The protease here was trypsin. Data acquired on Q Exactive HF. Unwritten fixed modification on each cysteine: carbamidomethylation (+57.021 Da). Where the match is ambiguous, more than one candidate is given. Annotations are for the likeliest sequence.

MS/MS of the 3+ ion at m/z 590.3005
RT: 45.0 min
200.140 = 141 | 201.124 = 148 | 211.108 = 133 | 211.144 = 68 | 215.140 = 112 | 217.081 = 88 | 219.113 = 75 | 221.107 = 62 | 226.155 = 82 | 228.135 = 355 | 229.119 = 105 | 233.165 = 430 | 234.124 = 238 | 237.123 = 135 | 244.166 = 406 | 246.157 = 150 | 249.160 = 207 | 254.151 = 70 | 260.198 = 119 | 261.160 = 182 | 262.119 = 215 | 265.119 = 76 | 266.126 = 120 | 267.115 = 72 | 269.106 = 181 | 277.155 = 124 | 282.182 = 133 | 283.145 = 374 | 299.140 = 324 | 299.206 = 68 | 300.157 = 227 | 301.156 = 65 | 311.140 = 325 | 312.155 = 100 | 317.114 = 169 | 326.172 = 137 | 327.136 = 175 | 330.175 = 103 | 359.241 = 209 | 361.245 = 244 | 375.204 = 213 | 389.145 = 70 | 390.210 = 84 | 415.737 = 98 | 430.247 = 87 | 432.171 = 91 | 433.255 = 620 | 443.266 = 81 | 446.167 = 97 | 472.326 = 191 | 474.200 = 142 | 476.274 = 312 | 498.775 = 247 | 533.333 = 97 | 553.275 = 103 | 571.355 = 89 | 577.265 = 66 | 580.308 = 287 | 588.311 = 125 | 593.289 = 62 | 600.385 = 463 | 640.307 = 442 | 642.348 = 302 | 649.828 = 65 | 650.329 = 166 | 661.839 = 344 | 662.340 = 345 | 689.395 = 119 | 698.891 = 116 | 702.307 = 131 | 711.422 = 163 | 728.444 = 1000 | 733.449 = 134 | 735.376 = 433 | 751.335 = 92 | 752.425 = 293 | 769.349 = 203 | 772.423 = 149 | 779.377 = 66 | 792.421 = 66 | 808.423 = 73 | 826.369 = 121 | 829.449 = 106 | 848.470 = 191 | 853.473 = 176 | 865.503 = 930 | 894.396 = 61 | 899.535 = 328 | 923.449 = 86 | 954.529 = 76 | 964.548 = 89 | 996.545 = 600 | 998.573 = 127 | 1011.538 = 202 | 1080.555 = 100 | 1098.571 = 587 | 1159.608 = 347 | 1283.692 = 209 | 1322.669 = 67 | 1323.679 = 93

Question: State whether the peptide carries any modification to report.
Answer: No, nothing to report.

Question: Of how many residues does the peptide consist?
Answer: A total of 14 residues.

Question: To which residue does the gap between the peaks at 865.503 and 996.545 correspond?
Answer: The gap is 131.042, which matches methionine (M), residue mass 131.040.

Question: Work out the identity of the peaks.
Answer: 728.444 (y6), 865.503 (y7), 433.255 (y7^2), 996.545 (y8), 600.385 (y5), 735.376 (y11^2), 1159.608 (y9), 662.340 (y10^2 isotope), 661.839 (y10^2), 580.308 (y9^2), 498.775 (y8^2), 300.157 (b3), 359.241 (y3), 472.326 (y4), 848.470 (y7-NH3), 711.422 (y6-NH3), 246.157 (y2), 474.200 (int FYY), 1323.679 (y10 isotope), 432.171 (int YMH), 1322.669 (y10)

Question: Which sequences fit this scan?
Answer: GELFYYMHQQIIAR (prob. 99%)

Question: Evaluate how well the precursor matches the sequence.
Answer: The expected m/z is 590.2995, making the error +1.7 ppm.

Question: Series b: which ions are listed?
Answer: b3.

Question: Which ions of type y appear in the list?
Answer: y2, y3, y4, y5, y6, y7, y8, y9, y10 and y11.